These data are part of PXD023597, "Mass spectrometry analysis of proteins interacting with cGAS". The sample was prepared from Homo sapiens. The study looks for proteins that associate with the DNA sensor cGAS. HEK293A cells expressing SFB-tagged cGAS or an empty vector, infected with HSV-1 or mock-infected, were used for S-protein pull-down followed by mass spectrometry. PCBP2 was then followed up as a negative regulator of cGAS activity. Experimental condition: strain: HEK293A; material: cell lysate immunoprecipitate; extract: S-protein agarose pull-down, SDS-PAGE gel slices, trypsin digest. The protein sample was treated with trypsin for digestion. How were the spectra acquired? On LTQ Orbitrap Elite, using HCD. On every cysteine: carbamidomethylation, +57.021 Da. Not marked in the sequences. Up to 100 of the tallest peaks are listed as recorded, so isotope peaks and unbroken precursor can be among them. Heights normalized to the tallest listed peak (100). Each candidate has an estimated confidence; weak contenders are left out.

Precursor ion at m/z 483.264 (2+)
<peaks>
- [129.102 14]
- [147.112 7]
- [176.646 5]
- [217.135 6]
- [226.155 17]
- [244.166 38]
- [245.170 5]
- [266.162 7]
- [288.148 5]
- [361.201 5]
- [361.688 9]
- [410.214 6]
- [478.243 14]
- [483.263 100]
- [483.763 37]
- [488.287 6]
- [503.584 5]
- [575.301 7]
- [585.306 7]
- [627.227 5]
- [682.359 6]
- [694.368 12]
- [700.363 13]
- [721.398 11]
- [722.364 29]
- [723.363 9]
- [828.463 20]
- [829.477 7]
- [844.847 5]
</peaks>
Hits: {"WKYPFPK": "65%"}
Interpreted peaks:
y1-H2O 129.10
y1 147.11
y2-H2O 226.16
y2 244.17
y2 isotope 245.17
b4++ 288.15
b5++ 361.69
b6++ 410.21
b3 478.24
prec++ 483.26
prec++ isotope 483.76
y4 488.29
b4 575.30
a5 694.37
b5 722.36
b5 isotope 723.36